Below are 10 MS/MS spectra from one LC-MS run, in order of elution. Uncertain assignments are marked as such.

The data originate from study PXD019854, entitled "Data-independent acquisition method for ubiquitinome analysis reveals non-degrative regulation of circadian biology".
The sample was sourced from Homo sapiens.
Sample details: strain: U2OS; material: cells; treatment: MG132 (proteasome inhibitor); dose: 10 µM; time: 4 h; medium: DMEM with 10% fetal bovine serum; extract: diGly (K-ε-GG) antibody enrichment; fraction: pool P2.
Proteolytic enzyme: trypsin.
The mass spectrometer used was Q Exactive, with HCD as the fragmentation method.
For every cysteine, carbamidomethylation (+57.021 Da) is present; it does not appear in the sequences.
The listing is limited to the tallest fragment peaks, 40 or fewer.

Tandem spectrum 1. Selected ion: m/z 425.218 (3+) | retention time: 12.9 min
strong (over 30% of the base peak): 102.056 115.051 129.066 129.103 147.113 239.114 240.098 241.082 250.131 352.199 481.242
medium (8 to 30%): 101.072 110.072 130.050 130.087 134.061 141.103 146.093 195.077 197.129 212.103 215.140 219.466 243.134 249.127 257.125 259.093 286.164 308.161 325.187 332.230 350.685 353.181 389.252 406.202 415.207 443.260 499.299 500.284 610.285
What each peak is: 147.11 y1 +K; 389.25 y2 +K(+114.04); 257.13 b2 +QQ; 129.10 y1-18; 130.09 y1-17; 499.30 y3-18; 500.28 y3-17; 239.11 b2-18; 240.10 b2-17; 352.20 b3-18; 353.18 b3-17; 481.24 b4-18; 610.29 b5-18; 101.07 a1; 102.06 immonium E
Hits: {"QQLEEEQK(+114.04)K": 0.90}
Protein: Ceramide kinase (CERK, Q8TCT0)

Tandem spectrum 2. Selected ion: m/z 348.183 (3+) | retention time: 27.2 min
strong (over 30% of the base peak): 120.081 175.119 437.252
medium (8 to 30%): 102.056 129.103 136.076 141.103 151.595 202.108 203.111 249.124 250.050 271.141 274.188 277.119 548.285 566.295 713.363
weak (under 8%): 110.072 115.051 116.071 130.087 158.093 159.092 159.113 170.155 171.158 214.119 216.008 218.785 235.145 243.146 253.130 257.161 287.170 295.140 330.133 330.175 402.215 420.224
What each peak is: 175.12 y1 +R; 274.19 y2 +V; 437.25 y3 +Y; 566.30 y4 +E; 713.36 y5 +F; 330.18 b2 +SK(+114.04); 158.09 y1-17; 257.16 y2-17; 420.22 y3-17; 548.29 y4-18; 249.12 FE-28 internal; 277.12 FE internal; 102.06 immonium E; 120.08 immonium F; 136.08 immonium Y
Hits: {"SK(+114.04)FEYVR": 0.99}
Protein: Probable tRNA(His) guanylyltransferase (THG1L, Q9NWX6)

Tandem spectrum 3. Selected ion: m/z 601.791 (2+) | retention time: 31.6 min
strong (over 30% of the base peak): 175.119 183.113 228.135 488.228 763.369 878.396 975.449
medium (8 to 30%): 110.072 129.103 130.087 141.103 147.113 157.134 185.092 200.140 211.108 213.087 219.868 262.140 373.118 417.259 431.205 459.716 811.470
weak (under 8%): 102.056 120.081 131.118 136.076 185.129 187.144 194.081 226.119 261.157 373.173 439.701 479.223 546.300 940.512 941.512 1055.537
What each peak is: 175.12 y1 +R; 417.26 y2 +K(+114.04); 763.37 y4 +CW; 878.40 y5 +D; 439.70 y5^2; 975.45 y6 +P; 488.23 y6^2; 228.14 b2 +LN; 479.22 y6-18^2; 211.11 b2-17; 200.14 a2; 185.09 PD-28 internal; 213.09 PD internal; 373.12 PDC internal
Hits: {"LNPDCWK(+114.04)R": 0.98}
Protein: HMG box-containing protein 1 (HBP1, O60381)

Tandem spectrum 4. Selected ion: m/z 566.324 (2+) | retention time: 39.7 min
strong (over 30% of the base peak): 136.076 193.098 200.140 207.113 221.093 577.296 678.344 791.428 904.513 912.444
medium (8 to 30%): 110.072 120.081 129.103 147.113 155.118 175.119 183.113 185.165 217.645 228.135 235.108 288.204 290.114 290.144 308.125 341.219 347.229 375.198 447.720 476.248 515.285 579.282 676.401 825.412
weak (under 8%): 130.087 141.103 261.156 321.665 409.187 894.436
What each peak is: 147.11 y1 +K; 347.23 y3 +SL; 676.40 y5 +SK(+114.04); 791.43 y6 +D; 904.51 y7 +L; 228.14 b2 +NL; 341.22 b3 +L; 129.10 y1-18; 130.09 y1-17; 200.14 a2
Hits: {"NLLDSK(+114.04)SLK": 0.99}
Protein: Unconventional myosin-IXb (MYO9B, Q13459)
Another precursor seems to contribute: GYSFTTTAER, charge 2, m/z 566.77; its peaks: 175.12 y1; 221.09 b2; 308.13 b3; 375.20 y3; 476.25 y4; 577.30 y5; 678.34 y6; 825.41 y7; 912.44 y8

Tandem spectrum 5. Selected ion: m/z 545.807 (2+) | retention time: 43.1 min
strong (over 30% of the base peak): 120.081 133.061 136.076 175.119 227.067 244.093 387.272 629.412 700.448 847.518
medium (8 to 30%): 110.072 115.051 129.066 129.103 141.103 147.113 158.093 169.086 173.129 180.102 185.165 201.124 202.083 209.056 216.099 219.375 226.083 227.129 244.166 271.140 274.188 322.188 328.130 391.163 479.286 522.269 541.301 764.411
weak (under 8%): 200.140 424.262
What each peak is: 175.12 y1 +R; 274.19 y2 +V; 387.27 y3 +L; 629.41 y4 +K(+114.04); 700.45 y5 +A; 847.52 y6 +F; 424.26 y6^2; 244.09 b2 +DQ; 391.16 b3 +F; 158.09 y1-17; 226.08 b2-18; 227.07 b2-17; 216.10 a2; 120.08 immonium F
Hits: {"DQFAK(+114.04)LVR": 0.99}
Protein: Flotillin-2 (FLOT2, Q14254)

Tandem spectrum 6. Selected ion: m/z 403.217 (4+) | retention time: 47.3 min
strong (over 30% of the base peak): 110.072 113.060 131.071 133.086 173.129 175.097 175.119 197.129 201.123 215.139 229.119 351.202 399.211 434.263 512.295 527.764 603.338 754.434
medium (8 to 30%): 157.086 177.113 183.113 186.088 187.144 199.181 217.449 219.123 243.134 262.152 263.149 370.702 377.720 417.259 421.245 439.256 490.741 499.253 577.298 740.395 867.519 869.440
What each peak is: 175.12 y1 +R; 417.26 y2 +K(+114.04); 603.34 y3 +W; 740.40 y4 +H; 370.70 y4^2; 869.44 y5 +E; 499.25 y6^2 +Q; 527.76 y7^2 +G; 577.30 y8^2 +V; 243.13 b2 +EL; 490.74 y6-17^2; 439.26 b4-18; 215.14 a2; 110.07 immonium H
Hits: {"ELLTVGQEHWK(+114.04)R": 0.99}
Protein: Sorting nexin-9 (SNX9, Q9Y5X1)

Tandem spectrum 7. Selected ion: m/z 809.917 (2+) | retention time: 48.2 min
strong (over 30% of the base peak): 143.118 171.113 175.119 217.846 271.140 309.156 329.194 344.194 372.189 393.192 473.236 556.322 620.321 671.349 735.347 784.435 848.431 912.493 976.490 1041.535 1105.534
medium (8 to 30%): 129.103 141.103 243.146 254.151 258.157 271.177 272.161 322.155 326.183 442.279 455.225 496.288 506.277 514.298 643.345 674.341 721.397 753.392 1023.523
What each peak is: 175.12 y1 +R; 322.16 y2 +M(+15.99); 393.19 y3 +A; 506.28 y4 +L; 620.32 y5 +N; 735.35 y6 +D; 848.43 y7 +I; 976.49 y8 +Q; 1105.53 y9 +E; 674.34 y10^2 +K(+114.04); 171.11 b2 +GL; 272.16 b3 +T; 514.30 b4 +K(+114.04); 643.35 b5 +E; 258.16 y2-64; 329.19 y3-64; 442.28 y4-64; 556.32 y5-64; 671.35 y6-64; 784.44 y7-64; 912.49 y8-64; 1041.54 y9-64; 254.15 b3-18; 496.29 b4-18; 753.39 b6-18; 143.12 a2; 326.18 TK(+114.04)-18 internal; 344.19 TK(+114.04) internal; 372.19 K(+114.04)E internal; 455.23 TK(+114.04)E-18 internal; 473.24 TK(+114.04)E internal
Hits: {"GLTK(+114.04)EQIDNLAM(+15.99)R": 0.99}
Protein: E3 ubiquitin-protein ligase RLIM (RLIM, Q9NVW2)

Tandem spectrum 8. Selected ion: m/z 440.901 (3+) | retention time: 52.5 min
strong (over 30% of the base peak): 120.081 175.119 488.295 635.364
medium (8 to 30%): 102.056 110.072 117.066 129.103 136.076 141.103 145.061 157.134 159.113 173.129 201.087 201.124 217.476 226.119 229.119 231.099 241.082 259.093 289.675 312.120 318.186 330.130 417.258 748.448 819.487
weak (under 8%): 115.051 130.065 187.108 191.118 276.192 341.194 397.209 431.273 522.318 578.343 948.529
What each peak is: 175.12 y1 +R; 417.26 y2 +K(+114.04); 488.30 y3 +A; 635.36 y4 +F; 318.19 y4^2; 748.45 y5 +L; 819.49 y6 +A; 948.53 y7 +E; 145.06 b2 +GS; 226.12 b3-18; 117.07 a2; 159.11 SV-28 internal; 187.11 SV internal; 201.09 EA internal; 201.12 VE-28 internal; 229.12 VE internal; 231.10 EE-28 internal; 241.08 EE-18 internal; 259.09 EE internal; 312.12 EEA-18 internal; 330.13 EEA internal; 102.06 immonium E; 120.08 immonium F
Hits: {"GSVEEALFAK(+114.04)R": 0.99}

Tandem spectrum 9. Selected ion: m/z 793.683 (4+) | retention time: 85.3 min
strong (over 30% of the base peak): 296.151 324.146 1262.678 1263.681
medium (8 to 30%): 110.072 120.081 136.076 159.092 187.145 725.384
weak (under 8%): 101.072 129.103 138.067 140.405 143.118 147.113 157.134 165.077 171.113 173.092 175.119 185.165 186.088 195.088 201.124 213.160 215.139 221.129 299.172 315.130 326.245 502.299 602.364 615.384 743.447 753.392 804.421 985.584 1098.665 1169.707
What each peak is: 147.11 y1 +K; 502.30 y4 +NLQ; 615.38 y5 +I; 743.45 y6 +Q; 985.58 y7 +K(+114.04); 1098.67 y8 +I; 1169.71 y9 +A; 171.11 b2 +IG; 299.17 b3 +Q; 129.10 y1-18; 753.39 b9-18; 143.12 a2; 101.07 immonium Q; 120.08 immonium F
Hits: {"IGQGASGTVFTATDVALGQEVAIK(+114.04)QINLQK": 0.90}
Protein: Serine/threonine-protein kinase PAK 2 (PAK2, Q13177)

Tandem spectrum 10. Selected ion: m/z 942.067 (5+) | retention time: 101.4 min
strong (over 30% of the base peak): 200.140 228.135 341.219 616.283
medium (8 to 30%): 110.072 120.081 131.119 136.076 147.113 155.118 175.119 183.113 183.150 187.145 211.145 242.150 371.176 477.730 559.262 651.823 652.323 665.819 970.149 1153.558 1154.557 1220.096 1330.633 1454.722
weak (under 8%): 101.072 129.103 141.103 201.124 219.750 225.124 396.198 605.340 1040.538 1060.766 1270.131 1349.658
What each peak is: 147.11 y1 +K; 1040.54 y16^2; 1220.10 y19^2 +TEE; 1349.66 y21^2 +CV; 1454.72 y23^2 +PL; 970.15 y23^3; 228.14 b2 +NI; 341.22 b3 +I; 129.10 y1-18; 200.14 a2; 183.11 VT-18 internal; 183.15 PL-28 internal; 201.12 VT internal; 211.15 PL internal; 242.15 IQ internal; 371.18 PLC internal; 101.07 immonium Q; 110.07 immonium H; 120.08 immonium F; 136.08 immonium Y
Hits: {"NIIQPPSCVLHYYNVPLCVTEETFTK(+114.04)LCNDHEVLTFIK": 0.60, "something else": 0.40}